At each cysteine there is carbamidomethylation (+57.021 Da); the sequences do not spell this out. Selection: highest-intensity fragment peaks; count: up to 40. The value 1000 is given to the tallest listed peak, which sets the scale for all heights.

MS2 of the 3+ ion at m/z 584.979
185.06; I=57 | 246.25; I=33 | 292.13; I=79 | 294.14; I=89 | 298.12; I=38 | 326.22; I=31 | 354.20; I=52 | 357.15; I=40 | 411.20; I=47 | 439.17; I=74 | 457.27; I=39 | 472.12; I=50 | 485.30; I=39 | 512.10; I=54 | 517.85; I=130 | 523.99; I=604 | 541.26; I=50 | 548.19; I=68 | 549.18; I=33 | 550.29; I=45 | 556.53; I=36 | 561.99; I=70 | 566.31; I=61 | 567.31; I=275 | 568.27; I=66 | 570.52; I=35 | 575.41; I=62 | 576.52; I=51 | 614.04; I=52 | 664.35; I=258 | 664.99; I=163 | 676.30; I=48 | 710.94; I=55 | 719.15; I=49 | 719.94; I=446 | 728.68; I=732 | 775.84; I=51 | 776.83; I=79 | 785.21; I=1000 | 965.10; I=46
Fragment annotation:
676.30	y6
614.04	y11^2
664.35	y12^2
728.68	y13^2
785.21	y14^2
523.99	y14^3
185.06	b2
298.12	b3
517.85	y14-H2O^3
Possible identities: {"ALIQTNHGEIQSEGKK": 0.99}
PTMs: none
Theoretical neutral mass: 1751.9166 Da
Intensity explained: 55%
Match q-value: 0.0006
Organism: Thermaerobacillus caldiproteolyticus
Precursor neutral mass: 1751.915 Da
Order not fixed by the main ion series: A1-L2, N6-I10, Q11-K16

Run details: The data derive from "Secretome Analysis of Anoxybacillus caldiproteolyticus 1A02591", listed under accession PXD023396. In terms of species, the sample is from Thermaerobacillus caldiproteolyticus. Sample conditions: strain: 1A02591; material: culture supernatant (secretome); medium: casein medium (0.3% casein, 0.2% yeast extract, artificial seawater, pH 7.5); time: 12 h growth at 55°C; extract: TCA/acetone precipitated proteins, trypsin digest; genome: JAEILW000000000. The enzyme used for digestion was trypsin. Tandem mass spectra were obtained on LTQ Orbitrap Elite by means of CID fragmentation. Fragments were measured at unit resolution, so match them within 0.5 m/z.